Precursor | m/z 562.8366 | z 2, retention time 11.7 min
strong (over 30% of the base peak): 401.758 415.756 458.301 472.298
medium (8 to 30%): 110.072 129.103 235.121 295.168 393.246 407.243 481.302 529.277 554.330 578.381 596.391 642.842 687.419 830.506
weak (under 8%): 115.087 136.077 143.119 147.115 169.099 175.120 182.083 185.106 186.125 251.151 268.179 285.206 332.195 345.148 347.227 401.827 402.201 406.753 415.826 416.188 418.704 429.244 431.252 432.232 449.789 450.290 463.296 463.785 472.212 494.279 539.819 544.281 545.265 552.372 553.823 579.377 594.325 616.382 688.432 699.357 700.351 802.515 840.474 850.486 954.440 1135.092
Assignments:
- y1, 182.083
- y2, 295.168
- y3, 432.232
- y4, 529.277
- y7, 840.474
- b2, 285.206
- b5, 596.391
- b6(2+), 347.227
- b7, 830.506
- b7(2+), 415.756
- b8(2+), 472.298
- b2-NH3, 268.179
- b5-H2O, 578.381
- b5-NH3, 579.377
- b7-H2O(2+), 406.753
- b7-NH3(2+), 407.243
- b8-H2O(2+), 463.296
- b8-NH3(2+), 463.785
- a7, 802.515
- prec-H2O(2+), 553.823
- prec-NH3(2+), 554.330
- internal-PH, 235.121
- internal-HL, 251.151
- H immonium, 110.072
- Y immonium, 136.077
ID: KRPLTPHLY [0.99]
Modifications: none
Elemental formula: C53H85N15O12
Calculated monoisotopic mass: 1123.6502 Da
Bonds covered: 5 of 8
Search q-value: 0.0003
Protein match: Radical SAM protein (C3Y92_18835, A0A4P6HPF7)
Precursor neutral mass: 1123.659 Da
Termini: one end was not made by the enzyme

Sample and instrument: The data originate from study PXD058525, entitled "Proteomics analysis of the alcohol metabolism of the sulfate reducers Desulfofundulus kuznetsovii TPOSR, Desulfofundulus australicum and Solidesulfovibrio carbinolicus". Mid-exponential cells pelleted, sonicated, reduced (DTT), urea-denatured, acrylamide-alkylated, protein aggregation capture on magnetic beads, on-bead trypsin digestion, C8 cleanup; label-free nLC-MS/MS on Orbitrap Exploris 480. Recorded for this sample: material: cells; genotype: wild type; treatment: electron donor: ethanol; dose: 20 mM; medium: sulfate basal medium with cobalt and vitamin B12; time: mid-exponential phase. Peptides were produced with trypsin as the protease. Instrument: Orbitrap Exploris 480 (fragmentation by HCD).